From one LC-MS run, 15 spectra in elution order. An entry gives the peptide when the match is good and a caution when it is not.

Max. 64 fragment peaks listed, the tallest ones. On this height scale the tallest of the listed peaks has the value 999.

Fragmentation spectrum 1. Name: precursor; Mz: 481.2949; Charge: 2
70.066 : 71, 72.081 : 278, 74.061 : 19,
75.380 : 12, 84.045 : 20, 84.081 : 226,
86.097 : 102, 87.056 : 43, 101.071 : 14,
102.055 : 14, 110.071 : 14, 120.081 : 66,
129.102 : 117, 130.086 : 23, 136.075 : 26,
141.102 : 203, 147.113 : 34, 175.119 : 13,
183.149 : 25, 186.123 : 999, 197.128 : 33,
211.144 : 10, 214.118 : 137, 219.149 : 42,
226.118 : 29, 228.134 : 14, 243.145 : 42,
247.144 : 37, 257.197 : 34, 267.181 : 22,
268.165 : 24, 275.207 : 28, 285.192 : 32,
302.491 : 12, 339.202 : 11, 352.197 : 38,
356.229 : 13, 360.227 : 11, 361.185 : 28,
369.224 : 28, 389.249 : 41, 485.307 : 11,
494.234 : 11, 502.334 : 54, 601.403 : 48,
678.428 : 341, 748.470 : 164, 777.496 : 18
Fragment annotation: 72.081 imm(V) | 84.081 imm(K-NH3) | 86.097 imm(L/I) | 87.056 a1 | 120.081 imm(F) | 129.102 y1-H2O | 130.086 y1-NH3 | 147.113 y1 | 186.123 a2 | 214.118 b2 | 219.149 internal-VF-CO | 228.134 internal-LN | 243.145 internal-NK | 247.144 internal-VF | 257.197 y2-H2O | 275.207 y2 | 356.229 internal-LNK | 360.227 internal-FVL | 361.185 b3 | 389.249 y3 | 485.307 y4-NH3 | 502.334 y4 | 601.403 y5 | 748.470 y6
Likeliest peptide: [+57.0215]-GVFVLNKK [medium]

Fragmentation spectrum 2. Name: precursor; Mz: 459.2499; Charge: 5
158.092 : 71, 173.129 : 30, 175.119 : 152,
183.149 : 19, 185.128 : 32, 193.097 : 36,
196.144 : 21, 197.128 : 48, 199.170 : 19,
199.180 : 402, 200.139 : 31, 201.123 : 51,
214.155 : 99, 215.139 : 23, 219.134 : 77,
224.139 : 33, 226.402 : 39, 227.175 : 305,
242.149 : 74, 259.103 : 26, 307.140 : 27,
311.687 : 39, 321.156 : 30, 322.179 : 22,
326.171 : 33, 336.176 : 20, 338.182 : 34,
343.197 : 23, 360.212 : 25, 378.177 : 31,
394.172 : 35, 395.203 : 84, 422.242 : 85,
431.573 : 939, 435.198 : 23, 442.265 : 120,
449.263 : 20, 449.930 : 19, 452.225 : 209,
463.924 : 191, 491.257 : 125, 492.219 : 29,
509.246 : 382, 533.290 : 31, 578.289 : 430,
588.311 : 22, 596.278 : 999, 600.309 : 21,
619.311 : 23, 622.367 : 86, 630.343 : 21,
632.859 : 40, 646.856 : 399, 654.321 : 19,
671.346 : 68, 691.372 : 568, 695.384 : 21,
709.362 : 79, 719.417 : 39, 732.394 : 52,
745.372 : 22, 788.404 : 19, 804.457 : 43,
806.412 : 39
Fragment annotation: 158.092 y1-NH3 | 173.129 internal-SL-CO | 175.119 y1 | 201.123 internal-SL | 259.103 internal-SGGG | 321.156 y2-NH3 | 336.176 b5 2+ | 338.182 y2 | 378.177 y3-NH3 | 395.203 y3 | 431.573 b11 3+ | 435.198 y4-NH3 | 452.225 y4 | 463.924 b12 3+ | 492.219 y5-NH3 | 509.246 y5 | 596.278 y6 | 600.309 b4 | 622.367 internal-PSLRPA | 646.856 b11 2+ | 654.321 b5-NH3 | 671.346 b5 | 695.384 b12 2+ | 709.362 y7 | 788.404 y8-H2O | 806.412 y8
Likeliest peptide: [+57.0215]-KREEAPSLRPAPPPISGGGYR [very low]; else K[+57.0215]REEAPSLRPAPPPISGGGYR [very low]; else KRE[+57.0215]EAPSLRPAPPPISGGGYR [very low]; else KREE[+57.0215]APSLRPAPPPISGGGYR [very low]

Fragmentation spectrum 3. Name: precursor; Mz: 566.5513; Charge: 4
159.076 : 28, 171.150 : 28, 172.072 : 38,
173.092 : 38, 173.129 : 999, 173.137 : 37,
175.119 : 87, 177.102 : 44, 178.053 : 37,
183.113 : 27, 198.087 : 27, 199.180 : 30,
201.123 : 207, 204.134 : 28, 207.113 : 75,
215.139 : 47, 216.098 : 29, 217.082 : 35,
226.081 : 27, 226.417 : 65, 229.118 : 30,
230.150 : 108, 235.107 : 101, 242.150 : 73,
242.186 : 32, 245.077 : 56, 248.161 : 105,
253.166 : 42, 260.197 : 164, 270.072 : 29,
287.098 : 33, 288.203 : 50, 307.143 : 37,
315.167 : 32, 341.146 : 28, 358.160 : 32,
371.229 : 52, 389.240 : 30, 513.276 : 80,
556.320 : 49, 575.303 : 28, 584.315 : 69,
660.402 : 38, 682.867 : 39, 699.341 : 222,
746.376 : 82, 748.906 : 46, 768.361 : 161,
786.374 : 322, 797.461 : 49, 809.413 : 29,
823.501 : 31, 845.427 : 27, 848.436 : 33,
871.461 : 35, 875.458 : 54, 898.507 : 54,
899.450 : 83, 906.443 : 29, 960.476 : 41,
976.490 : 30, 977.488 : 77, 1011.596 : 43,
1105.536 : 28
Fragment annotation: 242.186 y2-H2O | 253.166 b2-NH3 | 260.197 y2 | 358.160 internal-DEL | 371.229 y3-H2O | 389.240 y3 | 513.276 b4 | 556.320 a5 | 575.303 y5 | 584.315 b5 | 682.867 y12 2+ | 699.341 b6 | 768.361 b7-H2O | 786.374 b7 | 809.413 y7 | 871.461 b16-H2O 2+ | 899.450 b8
Likeliest peptide: LRENADSLQASLRPHADELK [fairly high]
Theoretical neutral mass: 2262.1717 Da | Cleavages seen: 9 of 19 | Protein match: Apolipoprotein A-IV (APOA4, P06727) | Position in protein: 168-187 | Species: Homo sapiens

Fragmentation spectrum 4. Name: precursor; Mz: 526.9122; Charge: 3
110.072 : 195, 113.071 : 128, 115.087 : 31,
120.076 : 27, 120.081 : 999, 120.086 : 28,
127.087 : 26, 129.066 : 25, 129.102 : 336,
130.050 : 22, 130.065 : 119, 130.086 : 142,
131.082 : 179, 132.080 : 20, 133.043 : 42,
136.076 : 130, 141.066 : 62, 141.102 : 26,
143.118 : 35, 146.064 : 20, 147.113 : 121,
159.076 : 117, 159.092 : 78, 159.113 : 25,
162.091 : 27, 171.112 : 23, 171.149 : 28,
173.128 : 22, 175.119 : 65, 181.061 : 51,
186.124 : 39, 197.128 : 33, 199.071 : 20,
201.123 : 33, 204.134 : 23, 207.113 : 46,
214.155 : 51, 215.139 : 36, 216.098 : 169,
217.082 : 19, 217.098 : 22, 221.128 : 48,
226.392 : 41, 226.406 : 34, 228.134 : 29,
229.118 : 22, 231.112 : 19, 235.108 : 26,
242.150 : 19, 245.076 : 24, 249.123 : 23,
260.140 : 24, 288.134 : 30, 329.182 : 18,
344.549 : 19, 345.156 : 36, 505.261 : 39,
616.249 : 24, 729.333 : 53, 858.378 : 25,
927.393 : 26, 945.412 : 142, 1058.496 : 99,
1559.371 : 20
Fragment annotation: 110.072 imm(H) | 120.081 imm(F) | 129.102 y1-H2O | 130.086 y1-NH3 | 131.082 a2 | 133.043 imm(C(cam)) | 141.066 b2-H2O | 147.113 y1 | 159.076 b2 | 173.128 internal-LS-CO | 199.071 internal-SE-H2O | 201.123 internal-LS | 207.113 internal-FS-CO | 214.155 internal-QL-CO | 216.098 internal-SQ | 217.082 internal-SE | 217.098 internal-FS-H2O | 221.128 internal-TF-CO | 231.112 internal-TF-H2O | 235.108 internal-FS | 242.150 internal-QL | 249.123 internal-TF | 288.134 b3-H2O | 329.182 internal-SQL | 616.249 y4 | 729.333 y5 | 858.378 y6 | 927.393 y7-H2O | 945.412 y7 | 1058.496 y8
Likeliest peptide: GTFSQLSELH[+57.0215]C[+57.0215]DK [low]; else GTFSQLSELHC[+57.0215]D[+57.0215]K [very low]

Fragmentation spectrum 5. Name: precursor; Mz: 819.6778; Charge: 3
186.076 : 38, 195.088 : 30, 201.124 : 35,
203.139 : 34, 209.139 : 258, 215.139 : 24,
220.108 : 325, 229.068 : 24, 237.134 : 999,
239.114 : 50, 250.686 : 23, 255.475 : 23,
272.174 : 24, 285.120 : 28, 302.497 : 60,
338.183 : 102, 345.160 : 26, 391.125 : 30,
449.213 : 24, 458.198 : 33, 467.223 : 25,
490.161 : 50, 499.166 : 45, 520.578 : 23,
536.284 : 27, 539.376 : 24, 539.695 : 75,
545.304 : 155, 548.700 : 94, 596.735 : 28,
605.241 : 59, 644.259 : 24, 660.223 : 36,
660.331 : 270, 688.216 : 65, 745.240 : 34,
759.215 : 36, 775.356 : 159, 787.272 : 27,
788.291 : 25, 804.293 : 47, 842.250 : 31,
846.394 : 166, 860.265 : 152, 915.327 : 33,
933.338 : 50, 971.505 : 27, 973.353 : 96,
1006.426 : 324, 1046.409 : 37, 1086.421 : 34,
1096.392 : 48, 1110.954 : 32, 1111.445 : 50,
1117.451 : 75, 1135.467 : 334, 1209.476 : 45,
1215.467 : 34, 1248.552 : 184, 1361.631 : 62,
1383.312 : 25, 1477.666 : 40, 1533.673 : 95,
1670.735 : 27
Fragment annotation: 195.088 internal-HG | 203.139 y2 | 209.139 a2 | 237.134 b2 | 239.114 internal-HT | 338.183 b3 | 391.125 internal-TEC[+57.0215] | 449.213 b4-H2O | 458.198 internal-ADDR | 467.223 b4 | 539.695 b9-H2O 2+ | 545.304 y5 | 548.700 b9 2+ | 605.241 b10 2+ | 660.331 y6 | 775.356 y7 | 846.394 y8 | 1006.426 y9 | 1096.392 b9 | 1110.954 y19 2+ | 1117.451 y10-H2O | 1135.467 y10 | 1209.476 b10 | 1248.552 y11 | 1361.631 y12 | 1533.673 y14 | 1670.735 y15
Likeliest peptide: VHTEC[+57.0215]C[+57.0215]HGDLLEC[+57.0215]ADDRADLA [high]
Theoretical neutral mass: 2456.0155 Da | Cleavages seen: 14 of 20 | Protein match: Albumin (ALB, P02768) | Position in protein: 265-285 | Species: Homo sapiens

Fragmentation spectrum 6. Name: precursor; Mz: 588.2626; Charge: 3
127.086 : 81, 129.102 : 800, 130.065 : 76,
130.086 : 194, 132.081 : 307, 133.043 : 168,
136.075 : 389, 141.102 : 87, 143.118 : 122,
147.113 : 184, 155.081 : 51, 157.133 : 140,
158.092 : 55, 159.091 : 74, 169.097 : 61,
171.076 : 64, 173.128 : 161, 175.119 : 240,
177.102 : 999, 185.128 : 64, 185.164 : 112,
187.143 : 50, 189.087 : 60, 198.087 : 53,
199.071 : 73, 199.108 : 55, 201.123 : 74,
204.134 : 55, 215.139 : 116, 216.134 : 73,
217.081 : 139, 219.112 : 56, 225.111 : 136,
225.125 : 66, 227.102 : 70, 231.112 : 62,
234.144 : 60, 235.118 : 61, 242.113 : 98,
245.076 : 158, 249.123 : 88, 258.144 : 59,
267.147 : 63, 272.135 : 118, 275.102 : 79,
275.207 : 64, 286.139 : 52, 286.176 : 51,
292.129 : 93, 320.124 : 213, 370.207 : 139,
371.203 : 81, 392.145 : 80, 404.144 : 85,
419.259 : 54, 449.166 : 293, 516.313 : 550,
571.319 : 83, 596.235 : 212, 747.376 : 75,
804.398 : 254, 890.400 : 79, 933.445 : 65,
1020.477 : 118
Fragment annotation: 129.102 y1-H2O | 130.086 y1-NH3 | 133.043 imm(C(cam)) | 147.113 y1 | 177.102 a1 | 242.113 internal-PGS | 275.207 y2 | 292.129 a2 | 320.124 b2 | 370.207 internal-PGSK | 392.145 internal-DEF | 419.259 y4 | 449.166 b3 | 516.313 y5 | 596.235 b4 | 747.376 y7 | 804.398 y8 | 933.445 y9 | 1020.477 y10
Likeliest peptide: [+57.0215]-FDEFFSEGC[+57.0215]APGSKK [medium]

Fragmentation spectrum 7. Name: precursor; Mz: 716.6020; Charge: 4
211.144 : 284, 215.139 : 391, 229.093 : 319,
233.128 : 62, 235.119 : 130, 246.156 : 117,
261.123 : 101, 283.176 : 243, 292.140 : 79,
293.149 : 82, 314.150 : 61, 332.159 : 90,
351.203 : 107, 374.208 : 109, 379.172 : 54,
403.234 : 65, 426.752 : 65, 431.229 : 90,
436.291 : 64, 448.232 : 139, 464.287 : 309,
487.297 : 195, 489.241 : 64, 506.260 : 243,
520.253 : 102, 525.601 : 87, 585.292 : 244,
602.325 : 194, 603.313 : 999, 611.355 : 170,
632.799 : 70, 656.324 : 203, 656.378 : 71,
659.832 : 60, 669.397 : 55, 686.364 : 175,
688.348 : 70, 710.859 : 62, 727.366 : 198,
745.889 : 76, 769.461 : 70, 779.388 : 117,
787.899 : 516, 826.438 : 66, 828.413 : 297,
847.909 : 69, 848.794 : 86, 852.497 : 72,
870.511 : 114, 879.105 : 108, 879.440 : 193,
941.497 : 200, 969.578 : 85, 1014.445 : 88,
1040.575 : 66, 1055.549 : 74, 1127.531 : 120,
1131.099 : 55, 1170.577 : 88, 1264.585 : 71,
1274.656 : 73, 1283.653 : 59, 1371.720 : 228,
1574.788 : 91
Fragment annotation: 229.093 b2 | 293.149 y4 2+ | 314.150 internal-PSF-H2O | 332.159 internal-PSF | 379.172 internal-PGSH | 431.229 internal-PSFV | 448.232 y3 | 585.292 y4 | 656.324 y5 | 686.364 y12 2+ | 727.366 y6 | 745.889 y13-H2O 2+ | 828.413 y7 | 879.105 y24 3+ | 879.440 y24 3+ M+1 | 941.497 y8 | 1040.575 y9 | 1274.656 y11 | 1371.720 y12
Likeliest peptide: [+57.0215]-GNPGSHFC[+57.0215]GGTLIHPSFVLTAAHC[+57.0215]LR [very low]

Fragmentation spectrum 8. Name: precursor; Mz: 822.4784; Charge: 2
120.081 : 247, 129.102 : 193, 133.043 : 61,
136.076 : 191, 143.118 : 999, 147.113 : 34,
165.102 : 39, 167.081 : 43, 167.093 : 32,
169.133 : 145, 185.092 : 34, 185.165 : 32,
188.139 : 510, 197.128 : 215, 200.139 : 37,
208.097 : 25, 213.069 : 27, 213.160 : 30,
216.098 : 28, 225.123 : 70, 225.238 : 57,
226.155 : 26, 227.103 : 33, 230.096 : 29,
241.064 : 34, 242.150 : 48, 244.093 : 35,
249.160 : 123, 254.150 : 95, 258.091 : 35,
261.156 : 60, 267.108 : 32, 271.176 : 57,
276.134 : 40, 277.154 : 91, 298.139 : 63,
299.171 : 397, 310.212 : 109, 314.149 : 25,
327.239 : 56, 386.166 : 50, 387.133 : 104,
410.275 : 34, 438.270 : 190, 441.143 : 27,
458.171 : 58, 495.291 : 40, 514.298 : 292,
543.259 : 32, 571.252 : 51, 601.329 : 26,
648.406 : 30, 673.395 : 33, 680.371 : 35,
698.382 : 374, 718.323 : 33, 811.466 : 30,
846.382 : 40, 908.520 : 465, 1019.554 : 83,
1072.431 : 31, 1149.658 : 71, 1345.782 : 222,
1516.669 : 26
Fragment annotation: 129.102 y1-H2O | 143.118 a1 | 147.113 y1 | 167.081 internal-PS-H2O | 169.133 internal-PV-CO | 185.092 internal-PS | 185.165 internal-VL-CO | 197.128 internal-PV | 213.160 internal-VL | 242.150 internal-LQ | 254.150 internal-PGV | 261.156 y3 | 271.176 a2 | 299.171 b2 | 310.212 internal-PVL | 438.270 internal-QPVL | 495.291 b4 | 514.298 y6 | 601.329 y7 | 648.406 internal-PVLQPL | 673.395 y14 2+ | 680.371 y8-H2O | 698.382 y8 | 811.466 y9 | 908.520 y10 | 1019.554 y11-NH3 | 1149.658 y12 | 1345.782 y14
Likeliest peptide: [+57.0215]-LQPVLQPLPSPGVGGK [medium]

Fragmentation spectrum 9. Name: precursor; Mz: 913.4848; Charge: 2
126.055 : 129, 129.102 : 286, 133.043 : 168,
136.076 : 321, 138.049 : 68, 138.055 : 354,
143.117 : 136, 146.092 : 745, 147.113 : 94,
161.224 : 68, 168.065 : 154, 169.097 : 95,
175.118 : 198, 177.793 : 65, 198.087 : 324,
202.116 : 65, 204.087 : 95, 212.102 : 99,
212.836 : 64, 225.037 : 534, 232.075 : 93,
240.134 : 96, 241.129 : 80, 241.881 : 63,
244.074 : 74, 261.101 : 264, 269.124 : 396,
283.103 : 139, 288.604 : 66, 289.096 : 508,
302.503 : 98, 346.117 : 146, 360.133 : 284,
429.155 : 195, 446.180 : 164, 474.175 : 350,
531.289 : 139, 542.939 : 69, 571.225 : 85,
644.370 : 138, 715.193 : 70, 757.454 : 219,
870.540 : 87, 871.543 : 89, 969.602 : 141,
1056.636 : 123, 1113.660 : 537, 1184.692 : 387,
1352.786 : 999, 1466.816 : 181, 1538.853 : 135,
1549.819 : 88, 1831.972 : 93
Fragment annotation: 133.043 imm(C(cam)) | 169.097 internal-PA | 175.118 y1 | 212.102 internal-NP | 232.075 internal-C[+57.0215]A | 240.134 internal-PAA | 261.101 a2 | 289.096 b2 | 346.117 internal-C[+57.0215]AN | 360.133 b3 | 446.180 a4 | 474.175 b4 | 531.289 y4 | 571.225 b5 | 644.370 y5 | 757.454 y6 | 870.540 y7 | 871.543 y7 M+1 | 969.602 y8 | 1056.636 y9 | 1113.660 y10 | 1184.692 y11 | 1352.786 y13 | 1466.816 y14
Likeliest peptide: [+57.0215]-AC[+57.0215]ANPAAGSVILLENLR [medium]

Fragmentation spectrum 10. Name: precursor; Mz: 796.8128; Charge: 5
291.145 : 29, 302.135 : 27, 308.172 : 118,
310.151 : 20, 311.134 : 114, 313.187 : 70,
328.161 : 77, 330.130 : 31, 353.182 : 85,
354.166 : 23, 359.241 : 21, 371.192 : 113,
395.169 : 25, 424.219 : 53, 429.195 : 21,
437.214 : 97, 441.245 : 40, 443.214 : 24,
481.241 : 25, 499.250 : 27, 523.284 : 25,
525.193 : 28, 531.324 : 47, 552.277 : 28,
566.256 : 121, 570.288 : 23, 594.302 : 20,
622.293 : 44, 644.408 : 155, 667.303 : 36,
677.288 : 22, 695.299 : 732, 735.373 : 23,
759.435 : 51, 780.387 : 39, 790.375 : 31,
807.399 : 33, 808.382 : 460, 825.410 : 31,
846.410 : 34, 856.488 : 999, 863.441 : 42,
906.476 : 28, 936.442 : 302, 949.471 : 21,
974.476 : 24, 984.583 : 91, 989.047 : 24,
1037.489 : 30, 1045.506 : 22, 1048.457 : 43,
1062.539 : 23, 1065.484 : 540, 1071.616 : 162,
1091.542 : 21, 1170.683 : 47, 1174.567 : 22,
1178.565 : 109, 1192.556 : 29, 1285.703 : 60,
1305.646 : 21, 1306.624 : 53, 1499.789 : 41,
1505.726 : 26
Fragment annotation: 302.135 internal-DVS | 308.172 b2 | 313.187 internal-LQA | 328.161 internal-QAQ | 330.130 internal-DVD | 353.182 internal-EIQ-H2O | 359.241 y3 | 371.192 internal-EIQ | 395.169 internal-EQH | 429.195 internal-DVDV | 437.214 b3 | 441.245 internal-LQAQ | 443.214 internal-IDVD | 499.250 internal-QELQ | 525.193 internal-HEEE | 531.324 y5 | 566.256 b4 | 644.408 y6 | 667.303 a5 | 677.288 b5-H2O | 695.299 b5 | 759.435 y7 | 780.387 a6 | 790.375 b6-H2O | 808.382 b6 | 856.488 y8 | 936.442 b7 | 984.583 y9 | 989.047 y18 2+ | 1037.489 a8 | 1048.457 b8-NH3 | 1065.484 b8 | 1071.616 y10 | 1170.683 y11 | 1178.565 b9 | 1285.703 y12 | 1306.624 b10 | 1505.726 b12
Likeliest peptide: [+57.0215]-LHEEEIQELQAQIQEQHVQIDVDVSKPDLTAALR [medium]

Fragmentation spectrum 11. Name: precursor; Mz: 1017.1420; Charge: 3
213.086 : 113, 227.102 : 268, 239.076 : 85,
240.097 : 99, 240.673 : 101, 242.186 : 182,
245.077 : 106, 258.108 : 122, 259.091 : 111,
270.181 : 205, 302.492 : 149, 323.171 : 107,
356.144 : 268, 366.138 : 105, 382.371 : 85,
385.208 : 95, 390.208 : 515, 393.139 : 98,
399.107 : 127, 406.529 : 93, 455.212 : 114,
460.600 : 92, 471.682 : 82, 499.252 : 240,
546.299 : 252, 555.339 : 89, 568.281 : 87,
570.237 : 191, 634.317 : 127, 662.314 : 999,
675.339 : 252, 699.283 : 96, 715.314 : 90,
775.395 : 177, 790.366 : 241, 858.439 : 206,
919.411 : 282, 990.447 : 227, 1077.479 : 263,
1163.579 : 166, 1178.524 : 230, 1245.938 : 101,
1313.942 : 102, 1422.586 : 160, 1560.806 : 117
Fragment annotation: 227.102 internal-PE | 242.186 a2 | 245.077 internal-DE | 259.091 internal-EE | 270.181 b2 | 356.144 internal-PEE | 385.208 b3 | 390.208 y3 | 393.139 internal-DNY | 455.212 internal-PEEV | 499.252 b4 | 546.299 y5 | 570.237 internal-PEEVD | 634.317 a5 | 662.314 b5 | 675.339 y6 | 699.283 internal-PEEVDE | 775.395 b6 | 790.366 y7 | 858.439 b7-H2O | 919.411 y8 | 990.447 y9 | 1077.479 y10 | 1178.524 y11 | 1422.586 y13
Likeliest peptide: [+57.0215]-VLDNYLTSPLPEEVDETSAEDEGVSQR [medium]

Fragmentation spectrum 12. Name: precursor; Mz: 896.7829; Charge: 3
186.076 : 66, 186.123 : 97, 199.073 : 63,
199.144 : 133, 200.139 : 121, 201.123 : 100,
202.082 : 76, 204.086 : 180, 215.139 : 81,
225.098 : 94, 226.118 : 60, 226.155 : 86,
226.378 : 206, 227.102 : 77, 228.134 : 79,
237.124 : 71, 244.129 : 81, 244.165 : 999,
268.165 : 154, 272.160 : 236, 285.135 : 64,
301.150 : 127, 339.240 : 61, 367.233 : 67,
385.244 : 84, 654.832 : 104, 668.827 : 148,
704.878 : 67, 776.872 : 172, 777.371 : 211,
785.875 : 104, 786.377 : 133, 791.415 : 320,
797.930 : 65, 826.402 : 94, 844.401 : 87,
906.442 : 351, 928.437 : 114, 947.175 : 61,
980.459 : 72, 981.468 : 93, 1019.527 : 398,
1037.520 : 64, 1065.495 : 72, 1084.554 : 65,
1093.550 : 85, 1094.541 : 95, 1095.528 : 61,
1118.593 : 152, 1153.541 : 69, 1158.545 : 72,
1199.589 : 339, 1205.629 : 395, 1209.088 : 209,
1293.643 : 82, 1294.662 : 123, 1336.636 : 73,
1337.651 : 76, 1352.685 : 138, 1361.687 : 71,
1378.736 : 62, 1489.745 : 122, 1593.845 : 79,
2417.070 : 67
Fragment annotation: 200.139 internal-NI-CO | 228.134 internal-NI | 244.165 a2 | 272.160 b2 | 285.135 internal-HF | 367.233 b3-H2O | 385.244 b3 | 668.827 b11 2+ | 776.872 b13-H2O 2+ | 777.371 b13-NH3 2+ | 785.875 b13 2+ | 786.377 b13 2+ M+1 | 791.415 y6 | 826.402 b14-H2O 2+ | 906.442 y7 | 1019.527 y8 | 1037.520 y17 2+ | 1084.554 b9 | 1118.593 y9 | 1199.589 b10 | 1205.629 y10 | 1209.088 y20 2+ | 1336.636 b11 | 1337.651 b11 M+1 | 1352.685 y11 | 1489.745 y12
Likeliest peptide: [+57.0215]-TILDDLRAEDHFSVIDFNQNIR [low]

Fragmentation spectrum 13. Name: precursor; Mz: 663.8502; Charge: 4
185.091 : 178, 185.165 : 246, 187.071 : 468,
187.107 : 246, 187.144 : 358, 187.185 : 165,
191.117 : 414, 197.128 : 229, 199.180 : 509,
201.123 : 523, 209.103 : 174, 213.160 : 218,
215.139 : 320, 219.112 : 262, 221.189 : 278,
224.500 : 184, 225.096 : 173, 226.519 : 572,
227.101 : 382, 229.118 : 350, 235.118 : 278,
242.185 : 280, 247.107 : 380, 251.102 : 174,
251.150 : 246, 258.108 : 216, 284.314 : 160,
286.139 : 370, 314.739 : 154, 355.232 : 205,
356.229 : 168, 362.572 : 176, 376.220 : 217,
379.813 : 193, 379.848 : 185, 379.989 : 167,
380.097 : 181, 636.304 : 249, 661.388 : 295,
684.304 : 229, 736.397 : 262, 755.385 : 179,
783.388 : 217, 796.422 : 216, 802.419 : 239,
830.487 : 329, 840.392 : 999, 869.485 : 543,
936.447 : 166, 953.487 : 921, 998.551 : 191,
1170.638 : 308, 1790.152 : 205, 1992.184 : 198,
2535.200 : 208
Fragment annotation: 185.165 a2 | 213.160 b2 | 286.139 internal-VEG | 376.220 y3 | 636.304 b5 | 661.388 y6 | 736.397 y14 2+ | 755.385 a6 | 783.388 b6 | 840.392 b7 | 869.485 y8 | 936.447 b8-NH3 | 953.487 b8 | 1170.638 y11
Likeliest peptide: VIH[+57.0215]DNFGIVEGLMTTVHAITATQK [very low]; else [+57.0215]-VIHDNFGIVEGLMTTVHAITATQK [very low]; else VIHD[+57.0215]NFGIVEGLMTTVHAITATQK [very low]

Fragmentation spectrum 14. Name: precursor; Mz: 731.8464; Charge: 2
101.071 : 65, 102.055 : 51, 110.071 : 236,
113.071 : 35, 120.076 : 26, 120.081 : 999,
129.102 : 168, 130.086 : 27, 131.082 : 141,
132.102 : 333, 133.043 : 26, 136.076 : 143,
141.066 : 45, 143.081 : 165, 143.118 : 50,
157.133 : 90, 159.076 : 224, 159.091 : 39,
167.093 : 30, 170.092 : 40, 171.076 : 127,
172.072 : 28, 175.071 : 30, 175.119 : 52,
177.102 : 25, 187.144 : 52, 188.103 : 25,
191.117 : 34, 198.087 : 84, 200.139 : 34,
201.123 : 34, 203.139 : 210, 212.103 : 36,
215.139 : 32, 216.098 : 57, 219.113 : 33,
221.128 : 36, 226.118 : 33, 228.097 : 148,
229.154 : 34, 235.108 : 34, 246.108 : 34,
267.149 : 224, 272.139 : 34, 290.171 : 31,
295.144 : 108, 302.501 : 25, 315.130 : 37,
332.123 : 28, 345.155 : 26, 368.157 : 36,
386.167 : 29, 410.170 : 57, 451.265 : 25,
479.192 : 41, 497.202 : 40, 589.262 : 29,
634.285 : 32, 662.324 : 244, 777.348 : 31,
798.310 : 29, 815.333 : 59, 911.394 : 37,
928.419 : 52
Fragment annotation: 120.081 imm(F) | 131.082 internal-SA-CO | 132.102 y1 | 141.066 internal-SA-H2O | 159.076 internal-SA | 172.072 internal-GN | 175.071 internal-SS | 201.123 internal-LS | 203.139 y2 | 228.097 internal-SSA-H2O | 235.108 internal-SF | 246.108 internal-SSA | 267.149 a2 | 290.171 y3 | 295.144 b2 | 410.170 b3 | 479.192 b4-H2O | 497.202 b4 | 798.310 b7-NH3 | 815.333 b7 | 911.394 b8-NH3 | 928.419 b8
Likeliest peptide: FFDSFGNLSSASAI [high]
Theoretical neutral mass: 1461.6776 Da | Cleavages seen: 8 of 13

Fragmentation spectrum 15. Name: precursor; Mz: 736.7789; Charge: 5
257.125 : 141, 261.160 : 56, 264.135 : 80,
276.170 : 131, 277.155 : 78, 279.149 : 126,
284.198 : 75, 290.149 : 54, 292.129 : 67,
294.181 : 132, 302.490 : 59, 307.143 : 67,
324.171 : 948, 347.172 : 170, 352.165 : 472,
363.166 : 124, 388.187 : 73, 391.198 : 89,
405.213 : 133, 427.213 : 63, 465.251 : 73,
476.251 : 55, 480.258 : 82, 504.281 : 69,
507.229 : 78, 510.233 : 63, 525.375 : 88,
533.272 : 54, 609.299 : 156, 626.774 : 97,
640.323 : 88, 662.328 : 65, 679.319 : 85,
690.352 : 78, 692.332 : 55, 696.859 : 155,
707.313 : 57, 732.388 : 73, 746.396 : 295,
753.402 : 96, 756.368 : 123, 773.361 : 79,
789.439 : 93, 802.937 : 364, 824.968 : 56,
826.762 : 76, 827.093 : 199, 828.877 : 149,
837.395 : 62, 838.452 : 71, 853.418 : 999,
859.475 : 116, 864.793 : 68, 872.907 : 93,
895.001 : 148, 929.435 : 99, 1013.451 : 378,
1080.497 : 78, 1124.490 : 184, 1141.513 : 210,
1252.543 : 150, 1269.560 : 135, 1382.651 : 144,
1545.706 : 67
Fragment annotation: 257.125 internal-QQ | 264.135 internal-QY-CO | 276.170 b2 | 277.155 internal-YL | 284.198 internal-ALV | 290.149 internal-AFA | 292.129 internal-QY | 347.172 internal-FAQ | 363.166 internal-AQY | 391.198 b3 | 405.213 internal-QYL | 427.213 y7 2+ | 476.251 internal-AQYL | 480.258 y4 | 504.281 b4 | 507.229 y8 2+ | 510.233 internal-FAQY | 533.272 internal-QYLQ | 609.299 y5 | 626.774 y10-NH3 2+ | 640.323 b11 2+ | 690.352 b6 | 696.859 b12 2+ | 707.313 internal-PFED[-18.0106]HV | 746.396 b13 2+ | 756.368 y6 | 773.361 y12 2+ | 802.937 b14 2+ | 828.877 y13-NH3 2+ | 837.395 y13 2+ | 853.418 y7 | 859.475 b15 2+ | 872.907 y14 2+ | 895.001 b16 2+ | 1013.451 y8 | 1080.497 b9 | 1124.490 y9-NH3 | 1141.513 y9 | 1252.543 y10-NH3 | 1269.560 y10 | 1382.651 y11 | 1545.706 y12
Likeliest peptide: FKDLGEENFKALVLIAFAQYLQQC[+57.0215]PFED[-18.0106]HVK [medium]; else FKDLGEENFKALVLIAFAQYLQQC[+57.0215]PFE[-18.0106]DHVK [very low]
Protein match: Albumin (ALB, P02768) | Position in protein: 35-65 | Species: Homo sapiens

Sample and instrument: The sample was prepared from Homo sapiens. Tendon biopsies from patients with acute Achilles tendon rupture taken during surgical repair were profiled by label-free proteomics to find proteins prognostic of good versus poor 1-year patient-reported and functional outcome. The candidate eEF2 was then studied by gene silencing in fibroblasts. The sample: material: Achilles tendon biopsy; clinical group: acute Achilles tendon rupture; method: C18 nanoLC, Q Exactive HF, data-dependent HCD. Peptides were generated by digestion with trypsin. Fragmentation type: HCD.